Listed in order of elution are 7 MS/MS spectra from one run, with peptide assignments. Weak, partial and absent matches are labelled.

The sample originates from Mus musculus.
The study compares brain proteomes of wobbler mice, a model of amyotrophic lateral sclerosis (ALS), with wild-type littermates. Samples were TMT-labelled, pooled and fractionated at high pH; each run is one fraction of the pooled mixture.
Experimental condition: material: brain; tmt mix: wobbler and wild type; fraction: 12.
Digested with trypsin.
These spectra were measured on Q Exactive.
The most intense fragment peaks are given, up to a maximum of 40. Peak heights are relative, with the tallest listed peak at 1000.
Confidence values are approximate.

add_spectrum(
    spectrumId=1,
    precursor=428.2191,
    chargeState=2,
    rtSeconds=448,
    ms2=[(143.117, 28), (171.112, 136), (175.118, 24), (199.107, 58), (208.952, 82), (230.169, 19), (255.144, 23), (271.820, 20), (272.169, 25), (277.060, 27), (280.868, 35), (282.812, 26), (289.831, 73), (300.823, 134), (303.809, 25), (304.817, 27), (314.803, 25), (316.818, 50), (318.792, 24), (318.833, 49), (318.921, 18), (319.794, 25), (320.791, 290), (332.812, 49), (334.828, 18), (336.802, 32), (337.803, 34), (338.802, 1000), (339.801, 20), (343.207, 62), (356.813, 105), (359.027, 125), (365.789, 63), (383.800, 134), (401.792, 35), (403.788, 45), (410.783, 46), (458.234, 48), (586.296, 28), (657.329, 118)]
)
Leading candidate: no confident match

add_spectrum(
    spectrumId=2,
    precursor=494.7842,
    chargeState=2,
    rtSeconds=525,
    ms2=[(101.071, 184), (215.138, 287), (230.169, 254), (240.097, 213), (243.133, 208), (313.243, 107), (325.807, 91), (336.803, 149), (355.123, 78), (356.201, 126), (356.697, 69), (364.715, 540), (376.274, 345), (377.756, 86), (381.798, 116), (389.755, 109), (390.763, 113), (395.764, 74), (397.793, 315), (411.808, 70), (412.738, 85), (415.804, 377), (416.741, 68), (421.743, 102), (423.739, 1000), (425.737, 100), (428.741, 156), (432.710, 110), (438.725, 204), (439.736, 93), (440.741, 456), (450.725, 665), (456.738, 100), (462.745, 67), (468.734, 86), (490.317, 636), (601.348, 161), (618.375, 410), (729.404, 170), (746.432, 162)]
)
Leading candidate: [Acetyl]-AGSLGGQK[TMT6plex] (confidence 55%) / other (confidence 45%)
Explained peaks: [(618.375, "y4"), (376.274, "y1"), (230.169, "cleaved tag"), (240.097, "b3-18"), (101.071, "Imm-Q"), (601.348, "y4-17")]

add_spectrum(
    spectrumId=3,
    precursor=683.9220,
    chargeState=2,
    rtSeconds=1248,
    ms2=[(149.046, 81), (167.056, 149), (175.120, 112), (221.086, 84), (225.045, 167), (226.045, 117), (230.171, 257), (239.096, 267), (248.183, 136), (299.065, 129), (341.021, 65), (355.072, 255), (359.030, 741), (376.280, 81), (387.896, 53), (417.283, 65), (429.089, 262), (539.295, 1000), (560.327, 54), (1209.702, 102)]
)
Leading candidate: unidentified

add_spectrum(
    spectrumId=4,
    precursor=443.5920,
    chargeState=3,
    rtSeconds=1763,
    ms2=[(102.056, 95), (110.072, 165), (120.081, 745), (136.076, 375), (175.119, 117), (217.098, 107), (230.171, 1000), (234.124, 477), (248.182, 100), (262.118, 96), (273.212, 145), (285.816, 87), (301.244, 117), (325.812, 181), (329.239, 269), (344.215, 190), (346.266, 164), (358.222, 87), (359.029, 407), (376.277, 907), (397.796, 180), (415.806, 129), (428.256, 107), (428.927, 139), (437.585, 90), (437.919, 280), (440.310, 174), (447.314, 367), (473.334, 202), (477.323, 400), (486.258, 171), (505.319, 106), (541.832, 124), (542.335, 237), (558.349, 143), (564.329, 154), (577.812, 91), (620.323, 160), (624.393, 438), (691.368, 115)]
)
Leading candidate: no peptide assigned

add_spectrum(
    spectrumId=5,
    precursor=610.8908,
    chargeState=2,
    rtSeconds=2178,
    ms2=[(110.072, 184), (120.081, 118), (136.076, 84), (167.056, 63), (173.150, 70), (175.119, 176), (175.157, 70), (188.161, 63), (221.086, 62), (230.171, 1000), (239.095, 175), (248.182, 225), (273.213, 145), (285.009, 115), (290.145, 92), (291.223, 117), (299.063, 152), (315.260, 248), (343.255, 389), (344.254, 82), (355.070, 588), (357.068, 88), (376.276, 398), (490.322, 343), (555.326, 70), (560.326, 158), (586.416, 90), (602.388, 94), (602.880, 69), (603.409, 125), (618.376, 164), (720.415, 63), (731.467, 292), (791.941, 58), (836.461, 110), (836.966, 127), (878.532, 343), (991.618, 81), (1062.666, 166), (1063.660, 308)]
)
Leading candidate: [TMT6plex]-LFAAVNK[TMT6plex] (confidence 25%) / other (confidence 75%)
Explained peaks: [(230.171, "cleaved tag"), (376.276, "y1"), (343.255, "b1"), (878.532, "y6"), (490.322, "b2"), (731.467, "b5"), (315.260, "a1"), (120.081, "Imm-F")]

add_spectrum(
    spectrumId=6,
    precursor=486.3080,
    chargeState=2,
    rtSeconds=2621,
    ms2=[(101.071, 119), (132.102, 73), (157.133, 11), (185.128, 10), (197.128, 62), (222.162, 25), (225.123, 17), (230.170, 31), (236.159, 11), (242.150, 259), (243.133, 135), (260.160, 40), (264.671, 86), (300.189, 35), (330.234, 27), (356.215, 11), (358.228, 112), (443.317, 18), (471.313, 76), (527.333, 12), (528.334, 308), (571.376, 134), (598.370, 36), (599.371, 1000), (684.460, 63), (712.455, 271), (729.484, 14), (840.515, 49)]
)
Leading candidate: [TMT6plex]-QIGALQL (confidence 95%)
Formula: C41[13C]4H79N10[15N]O12 | Intensity explained: 90% | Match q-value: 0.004
Explained peaks: [(599.371, "b4"), (528.334, "b3"), (712.455, "b5"), (242.150, "y2-18"), (243.133, "y2-17"), (571.376, "a4"), (101.071, "Imm-Q"), (358.228, "b1"), (471.313, "b2"), (132.102, "y1"), (684.460, "a5"), (840.515, "b6"), (260.160, "y2"), (230.170, "cleaved tag"), (330.234, "a1"), (443.317, "a2"), (157.133, "int. AL-28"), (356.215, "y3-17"), (185.128, "int. AL")]

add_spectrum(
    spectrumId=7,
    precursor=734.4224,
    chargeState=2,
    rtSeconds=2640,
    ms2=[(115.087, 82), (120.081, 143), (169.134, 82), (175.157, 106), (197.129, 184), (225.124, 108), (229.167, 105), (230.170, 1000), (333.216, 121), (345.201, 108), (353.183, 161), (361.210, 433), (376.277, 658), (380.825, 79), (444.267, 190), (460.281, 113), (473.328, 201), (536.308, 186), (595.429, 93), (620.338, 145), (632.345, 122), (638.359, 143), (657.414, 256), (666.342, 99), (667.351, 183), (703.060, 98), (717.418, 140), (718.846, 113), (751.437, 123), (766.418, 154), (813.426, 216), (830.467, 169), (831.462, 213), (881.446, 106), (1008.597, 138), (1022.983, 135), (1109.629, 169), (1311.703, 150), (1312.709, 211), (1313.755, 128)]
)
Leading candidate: [TMT6plex]-MVGTVIMMK[TMT6plex] (confidence 75%) / other (confidence 25%)
Explained peaks: [(230.170, "cleaved tag"), (376.277, "y1"), (361.210, "b1"), (638.359, "y3"), (717.418, "b5"), (751.437, "y4"), (333.216, "a1"), (460.281, "b2")]